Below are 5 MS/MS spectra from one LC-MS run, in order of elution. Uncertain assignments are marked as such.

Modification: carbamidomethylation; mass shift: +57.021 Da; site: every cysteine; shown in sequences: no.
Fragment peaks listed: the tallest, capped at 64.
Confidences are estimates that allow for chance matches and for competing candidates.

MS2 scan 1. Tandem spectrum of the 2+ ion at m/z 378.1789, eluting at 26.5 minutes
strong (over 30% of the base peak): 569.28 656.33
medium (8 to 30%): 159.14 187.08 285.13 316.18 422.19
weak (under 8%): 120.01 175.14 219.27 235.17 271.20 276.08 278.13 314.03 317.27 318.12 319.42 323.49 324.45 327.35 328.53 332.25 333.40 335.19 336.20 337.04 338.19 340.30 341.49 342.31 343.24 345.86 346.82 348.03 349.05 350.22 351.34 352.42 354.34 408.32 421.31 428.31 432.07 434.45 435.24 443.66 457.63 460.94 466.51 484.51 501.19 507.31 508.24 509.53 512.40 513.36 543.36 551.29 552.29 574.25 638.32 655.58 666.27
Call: ADGHMPK
Confidence: favoured
Peak assignments: y5 at 569.28, b2 at 187.08, y5++ at 285.13, a2 at 159.14, y6-H2O at 666.27, y5-NH3 at 552.29

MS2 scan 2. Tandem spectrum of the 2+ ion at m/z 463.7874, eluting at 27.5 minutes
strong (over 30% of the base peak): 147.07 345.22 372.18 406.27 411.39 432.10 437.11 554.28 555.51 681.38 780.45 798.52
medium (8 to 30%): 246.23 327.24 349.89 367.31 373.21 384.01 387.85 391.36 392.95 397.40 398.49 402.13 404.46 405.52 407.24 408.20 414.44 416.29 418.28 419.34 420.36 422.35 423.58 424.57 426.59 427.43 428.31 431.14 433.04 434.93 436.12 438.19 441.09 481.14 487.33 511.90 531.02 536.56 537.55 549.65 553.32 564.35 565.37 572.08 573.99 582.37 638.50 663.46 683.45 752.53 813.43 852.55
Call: none found

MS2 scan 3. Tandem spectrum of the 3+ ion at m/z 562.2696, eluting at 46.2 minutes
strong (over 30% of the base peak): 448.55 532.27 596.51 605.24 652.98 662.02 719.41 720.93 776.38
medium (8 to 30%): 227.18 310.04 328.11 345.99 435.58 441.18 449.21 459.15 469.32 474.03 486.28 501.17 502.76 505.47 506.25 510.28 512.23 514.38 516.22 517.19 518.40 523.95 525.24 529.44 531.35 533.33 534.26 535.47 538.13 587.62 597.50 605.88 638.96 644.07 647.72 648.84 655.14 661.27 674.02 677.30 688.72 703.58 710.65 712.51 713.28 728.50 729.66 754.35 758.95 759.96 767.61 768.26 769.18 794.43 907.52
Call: no confident match

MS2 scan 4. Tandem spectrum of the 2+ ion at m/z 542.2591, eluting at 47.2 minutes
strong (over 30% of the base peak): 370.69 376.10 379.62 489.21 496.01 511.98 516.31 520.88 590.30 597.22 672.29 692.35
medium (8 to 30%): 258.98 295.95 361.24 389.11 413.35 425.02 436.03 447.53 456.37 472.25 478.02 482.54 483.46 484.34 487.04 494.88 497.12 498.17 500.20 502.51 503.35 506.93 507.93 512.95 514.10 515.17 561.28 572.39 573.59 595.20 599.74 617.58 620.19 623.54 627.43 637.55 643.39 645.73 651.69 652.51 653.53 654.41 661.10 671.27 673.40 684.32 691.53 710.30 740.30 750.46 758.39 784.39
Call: unidentified

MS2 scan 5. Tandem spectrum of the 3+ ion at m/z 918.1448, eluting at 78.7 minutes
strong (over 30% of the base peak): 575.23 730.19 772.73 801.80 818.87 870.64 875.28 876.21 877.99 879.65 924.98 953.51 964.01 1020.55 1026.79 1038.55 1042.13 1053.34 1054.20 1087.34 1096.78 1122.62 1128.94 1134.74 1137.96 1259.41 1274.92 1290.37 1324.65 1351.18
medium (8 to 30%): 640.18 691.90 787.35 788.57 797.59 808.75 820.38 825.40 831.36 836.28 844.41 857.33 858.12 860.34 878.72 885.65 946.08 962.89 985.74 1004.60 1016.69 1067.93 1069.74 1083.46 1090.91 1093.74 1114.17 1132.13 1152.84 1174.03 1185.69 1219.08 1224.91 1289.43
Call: none found

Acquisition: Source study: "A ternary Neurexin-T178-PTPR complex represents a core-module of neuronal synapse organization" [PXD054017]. The study's record names Mus musculus and Rattus norvegicus. Multi-epitope affinity purifications with many antibodies against synaptic proteins, using solubilized mouse brain membranes, were analysed by label-free MS to map trans-synaptic protein networks; IgG and target-knockout APs serve as negative controls. Knockdown of the tetraspanin T178B in cultured neurons tested its role in the Neurexin-T178-PTPR core module. Experimental condition: material: brain membrane fraction; treatment: affinity purification with anti-NXPH1; method: Orbitrap Elite, CID top10. The protein sample was treated with trypsin for digestion. Fragmentation: CID. Fragment m/z values are accurate only to about 0.5.